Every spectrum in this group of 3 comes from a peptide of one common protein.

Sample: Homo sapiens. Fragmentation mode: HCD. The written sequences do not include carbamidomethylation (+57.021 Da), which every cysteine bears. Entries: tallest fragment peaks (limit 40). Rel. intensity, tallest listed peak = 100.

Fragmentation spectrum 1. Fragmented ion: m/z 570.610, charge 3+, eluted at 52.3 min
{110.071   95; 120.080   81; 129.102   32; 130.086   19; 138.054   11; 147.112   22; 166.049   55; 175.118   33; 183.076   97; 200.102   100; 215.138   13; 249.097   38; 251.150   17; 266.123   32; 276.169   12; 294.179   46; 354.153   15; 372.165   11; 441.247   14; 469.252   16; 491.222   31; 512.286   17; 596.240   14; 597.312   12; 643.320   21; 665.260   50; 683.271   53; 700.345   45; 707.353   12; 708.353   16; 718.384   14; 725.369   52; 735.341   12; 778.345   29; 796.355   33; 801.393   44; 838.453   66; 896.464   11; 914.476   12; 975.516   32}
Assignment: HQAGSDSLLTGMAFFK [0.99]
Fragment assignments:
| m/z | ion |
|---|---|
| 110.071 | immonium H |
| 120.080 | immonium F |
| 129.102 | y(1)-H2O |
| 130.086 | y(1)-NH3 |
| 147.112 | y(1) |
| 200.102 | QA internal |
| 215.138 | LT internal |
| 249.097 | b(2)-NH3 |
| 266.123 | b(2) |
| 276.169 | y(2)-H2O |
| 294.179 | y(2) |
| 441.247 | y(3) |
| 512.286 | y(4) |
| 596.240 | b(6) |
| 643.320 | y(5) |
| 665.260 | b(7)-H2O |
| 683.271 | b(7) |
| 700.345 | y(6) |
| 778.345 | b(8)-H2O |
| 796.355 | b(8) |
| 801.393 | y(7) |
| 896.464 | y(8)-H2O |
| 914.476 | y(8) |

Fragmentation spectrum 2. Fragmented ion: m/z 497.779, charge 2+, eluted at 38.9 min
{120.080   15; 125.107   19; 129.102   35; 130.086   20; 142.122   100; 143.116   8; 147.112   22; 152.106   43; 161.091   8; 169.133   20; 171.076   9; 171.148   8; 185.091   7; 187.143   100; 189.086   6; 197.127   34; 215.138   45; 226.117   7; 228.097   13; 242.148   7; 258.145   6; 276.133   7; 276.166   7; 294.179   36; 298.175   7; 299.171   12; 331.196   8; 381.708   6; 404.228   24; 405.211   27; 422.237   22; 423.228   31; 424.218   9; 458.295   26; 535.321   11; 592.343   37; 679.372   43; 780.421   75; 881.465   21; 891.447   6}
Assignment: LTTSGIQFK [0.99]
Fragment assignments:
| m/z | ion |
|---|---|
| 120.080 | immonium F |
| 129.102 | y(1)-H2O |
| 130.086 | y(1)-NH3 |
| 147.112 | y(1) |
| 161.091 | TS-CO internal |
| 171.076 | TS-H2O internal |
| 187.143 | a(2) |
| 189.086 | TS internal |
| 197.127 | b(2)-H2O |
| 215.138 | b(2) |
| 242.148 | IQ internal |
| 258.145 | SGI internal |
| 276.133 | QF internal |
| 294.179 | y(2) |
| 298.175 | b(3)-H2O |
| 299.171 | GIQ internal |
| 381.708 | y(7)-H2O^2 |
| 404.228 | y(3)-H2O |
| 405.211 | y(3)-NH3 |
| 422.237 | y(3) |
| 535.321 | y(4) |
| 592.343 | y(5) |
| 679.372 | y(6) |
| 780.421 | y(7) |
| 881.465 | y(8) |

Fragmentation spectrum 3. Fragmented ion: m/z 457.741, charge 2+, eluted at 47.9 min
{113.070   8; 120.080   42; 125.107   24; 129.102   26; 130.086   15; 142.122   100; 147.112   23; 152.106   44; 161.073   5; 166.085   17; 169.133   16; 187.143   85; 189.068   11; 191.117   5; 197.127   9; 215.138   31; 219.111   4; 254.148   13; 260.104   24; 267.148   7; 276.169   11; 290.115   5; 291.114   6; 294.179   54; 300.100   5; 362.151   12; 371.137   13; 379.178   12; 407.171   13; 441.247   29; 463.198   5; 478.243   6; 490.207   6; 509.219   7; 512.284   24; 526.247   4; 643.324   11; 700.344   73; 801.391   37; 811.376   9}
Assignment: LTGMAFFK [0.99]
Fragment assignments:
| m/z | ion |
|---|---|
| 120.080 | immonium F |
| 129.102 | y(1)-H2O |
| 130.086 | y(1)-NH3 |
| 147.112 | y(1) |
| 161.073 | GM-CO internal |
| 187.143 | a(2) |
| 189.068 | GM internal |
| 191.117 | AF-CO internal |
| 197.127 | b(2)-H2O |
| 215.138 | b(2) |
| 219.111 | AF internal |
| 254.148 | b(3)-H2O |
| 260.104 | GMA internal |
| 276.169 | y(2)-H2O |
| 290.115 | TGM internal |
| 294.179 | y(2) |
| 407.171 | GMAF internal |
| 441.247 | y(3) |
| 512.284 | y(4) |
| 643.324 | y(5) |
| 700.344 | y(6) |
| 801.391 | y(7) |

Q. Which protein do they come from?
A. CCR4-NOT transcription complex subunit 7 (CNOT7, Q9UIV1).

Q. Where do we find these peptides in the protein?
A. LTTSGIQFK (116-124), HQAGSDSLLTGMAFFK (225-240), LTGMAFFK (233-240).

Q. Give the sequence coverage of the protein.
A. Coverage 9% (25/285 residues).